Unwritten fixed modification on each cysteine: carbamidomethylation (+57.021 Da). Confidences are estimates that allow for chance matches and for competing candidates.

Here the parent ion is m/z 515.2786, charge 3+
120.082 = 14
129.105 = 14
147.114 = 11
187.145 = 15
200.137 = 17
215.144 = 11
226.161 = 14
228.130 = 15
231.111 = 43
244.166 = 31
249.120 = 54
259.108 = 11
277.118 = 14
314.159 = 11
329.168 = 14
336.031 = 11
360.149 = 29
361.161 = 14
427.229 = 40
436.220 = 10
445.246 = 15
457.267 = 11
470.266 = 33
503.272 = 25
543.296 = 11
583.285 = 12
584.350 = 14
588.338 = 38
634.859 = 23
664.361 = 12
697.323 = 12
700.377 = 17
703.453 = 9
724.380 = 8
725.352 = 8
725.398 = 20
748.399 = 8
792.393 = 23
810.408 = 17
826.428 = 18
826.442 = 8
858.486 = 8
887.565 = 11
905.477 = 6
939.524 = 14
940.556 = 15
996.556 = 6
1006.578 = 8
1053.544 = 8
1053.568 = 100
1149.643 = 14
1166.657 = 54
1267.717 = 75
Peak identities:
mz,ion
147.114,y1
244.166,y2
588.338,y6
725.398,y7
826.442,y8
939.524,y9
470.266,y9²⁺
1053.568,y10
1166.657,y11
1267.717,y12
277.118,b2
1149.643,y11-NH3
259.108,b2-H2O
360.149,b3-H2O
700.377,b6-H2O
249.120,a2
120.082,imm. F
Proposed peptides:
  EFTLNLTHSGSLPK (99%)
Modifications: none; Formula: C69H110N18O22; Theoretical neutral mass: 1542.8042 Da; Share of listed intensity explained: 51%; Protein match: Azurin (azu, A0AAW4DT76); Position in protein: 48-61; Species: Pseudomonas syringae; Measured neutral mass: 1542.814 Da

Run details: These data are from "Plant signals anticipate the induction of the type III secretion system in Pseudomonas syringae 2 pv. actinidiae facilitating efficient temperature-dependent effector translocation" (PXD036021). The specimen is from Pseudomonas syringae. Secretome of Pseudomonas syringae pv. actinidiae biovar 3 was compared after 24 h in hrp-inducing minimal medium with or without kiwifruit or tomato leaf extract. The study asks how plant signals and temperature affect type III secretion and protein secretion. The protease here was trypsin. The instrument in this experiment was TripleTOF 5600.